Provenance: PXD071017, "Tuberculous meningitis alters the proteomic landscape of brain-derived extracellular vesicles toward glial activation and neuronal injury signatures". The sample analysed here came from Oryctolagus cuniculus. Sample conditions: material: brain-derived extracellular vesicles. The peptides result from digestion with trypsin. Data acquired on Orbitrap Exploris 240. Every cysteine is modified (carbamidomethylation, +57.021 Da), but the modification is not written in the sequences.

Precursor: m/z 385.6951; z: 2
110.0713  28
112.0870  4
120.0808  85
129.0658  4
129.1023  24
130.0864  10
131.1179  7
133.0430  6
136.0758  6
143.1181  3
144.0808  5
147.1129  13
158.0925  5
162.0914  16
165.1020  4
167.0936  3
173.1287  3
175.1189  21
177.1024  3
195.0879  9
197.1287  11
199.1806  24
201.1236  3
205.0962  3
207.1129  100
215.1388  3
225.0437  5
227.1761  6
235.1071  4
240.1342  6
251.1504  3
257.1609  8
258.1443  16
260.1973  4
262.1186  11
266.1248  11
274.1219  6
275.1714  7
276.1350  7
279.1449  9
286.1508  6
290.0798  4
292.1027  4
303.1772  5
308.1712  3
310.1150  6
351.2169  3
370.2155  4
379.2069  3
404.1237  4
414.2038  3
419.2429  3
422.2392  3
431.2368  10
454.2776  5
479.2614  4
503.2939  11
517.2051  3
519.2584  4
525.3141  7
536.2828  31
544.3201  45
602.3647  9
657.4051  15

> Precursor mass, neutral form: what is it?
769.376 Da; that is (m/z − 1.00728) times 2.

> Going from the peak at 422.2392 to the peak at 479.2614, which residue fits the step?
Gap 57.0222: glycine (G), residue mass 57.0215.

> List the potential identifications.
SFGGFQK - 99%

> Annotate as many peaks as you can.
- imm. F, 120.0808
- y_1-18, 129.1023
- y_1-17, 130.0864
- y_1, 147.1129
- int. FG-28, 177.1024
- int. FG, 205.0962
- a_2, 207.1129
- b_2, 235.1071
- y_4(2+), 240.1342
- y_2-18, 257.1609
- y_2-17, 258.1443
- int. FGG, 262.1186
- b_3-18, 274.1219
- y_2, 275.1714
- int. FQ, 276.1350
- y_3, 422.2392
- y_4, 479.2614
- y_5-17, 519.2584
- y_5, 536.2828

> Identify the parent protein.
S-formylglutathione hydrolase (ESD, A0A5F9CIR3), residues 77 to 83; number of other genes with the same peptide: 1.